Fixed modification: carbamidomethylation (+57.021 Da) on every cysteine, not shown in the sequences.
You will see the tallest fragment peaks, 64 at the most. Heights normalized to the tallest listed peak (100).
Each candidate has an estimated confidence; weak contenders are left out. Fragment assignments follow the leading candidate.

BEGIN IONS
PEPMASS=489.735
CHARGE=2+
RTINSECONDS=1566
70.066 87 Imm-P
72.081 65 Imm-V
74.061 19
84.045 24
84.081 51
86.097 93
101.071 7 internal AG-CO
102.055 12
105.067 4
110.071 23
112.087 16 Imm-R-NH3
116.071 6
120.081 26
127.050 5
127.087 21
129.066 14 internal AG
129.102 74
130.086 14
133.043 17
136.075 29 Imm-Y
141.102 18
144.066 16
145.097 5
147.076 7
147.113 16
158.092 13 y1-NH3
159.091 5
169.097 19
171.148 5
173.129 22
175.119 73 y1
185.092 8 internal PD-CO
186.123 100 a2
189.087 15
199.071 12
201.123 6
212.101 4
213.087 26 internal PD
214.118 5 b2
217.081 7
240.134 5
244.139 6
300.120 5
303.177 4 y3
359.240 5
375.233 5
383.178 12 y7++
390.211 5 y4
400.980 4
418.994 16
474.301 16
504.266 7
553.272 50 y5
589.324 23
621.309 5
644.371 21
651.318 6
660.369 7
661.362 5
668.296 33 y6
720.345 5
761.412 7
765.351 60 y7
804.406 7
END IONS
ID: NVPDYSAGR [confident, 99%]
Chemical formula: C41H63N13O15
Theoretical neutral mass: 977.4567 Da
Intensity explained: 46%
Backbone bonds with an ion: 6 of 8
Source protein: Signal peptidase complex subunit 3 (DPMN_116223, A0A9D4KNK7)
Protein positions: 50-58
Protein's organism: Dreissena polymorpha

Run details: Sampled organism(s): Dreissena polymorpha. The proteins underwent trypsin digestion. Measured on Q Exactive.